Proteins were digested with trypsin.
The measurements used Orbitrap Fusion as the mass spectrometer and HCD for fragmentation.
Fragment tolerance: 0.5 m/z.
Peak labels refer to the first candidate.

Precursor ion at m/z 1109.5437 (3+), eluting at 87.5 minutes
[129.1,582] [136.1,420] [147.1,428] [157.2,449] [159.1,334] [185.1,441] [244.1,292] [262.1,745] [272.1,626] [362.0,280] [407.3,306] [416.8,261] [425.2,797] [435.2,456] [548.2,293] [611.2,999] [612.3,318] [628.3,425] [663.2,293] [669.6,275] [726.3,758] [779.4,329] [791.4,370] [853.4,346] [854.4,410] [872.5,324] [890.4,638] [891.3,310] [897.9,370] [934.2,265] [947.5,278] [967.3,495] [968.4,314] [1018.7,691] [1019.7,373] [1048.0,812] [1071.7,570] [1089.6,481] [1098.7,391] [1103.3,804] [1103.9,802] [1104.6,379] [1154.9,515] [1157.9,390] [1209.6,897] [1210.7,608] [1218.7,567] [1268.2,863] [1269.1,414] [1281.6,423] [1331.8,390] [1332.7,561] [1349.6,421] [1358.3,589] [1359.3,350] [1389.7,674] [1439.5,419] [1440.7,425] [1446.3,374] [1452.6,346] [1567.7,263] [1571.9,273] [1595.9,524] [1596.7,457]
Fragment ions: 129.1 (y1-H2O), 136.1 (imm Y), 147.1 (y1), 157.2 (a2), 159.1 (imm W), 185.1 (b2), 244.1 (a3 or y2-H2O), 262.1 (y2), 272.1 (b3), 425.2 (y3), 435.2 (b4), 548.2 (b5), 611.2 (y4), 612.3 (y4 iso1), 663.2 (b6), 726.3 (y5), 791.4 (b7), 854.4 (y6), 872.5 (b8-H2O), 934.2 (y15++), 967.3 (y7), 968.4 (y7 iso1), 1089.6 (b10), 1103.9 (p-H2O+++), 1154.9 (y19++), 1331.8 (b12), 1332.7 (y22++), 1452.6 (y11), 1567.7 (y12), 1571.9 (y26++)
Call: LASYLDKVQALEEANNDLEN[Deamidated]KIQDWYDK
P(correct): 45%
Alternatives: LASYLDKVQALEEANNDLENKIQDWYDK picked at isotope +1 (confidence 30%); LASYLDKVQALEEANNDLENKIQ[Deamidated]DWYDK (confidence 10%)
Observed mass: 3325.609 Da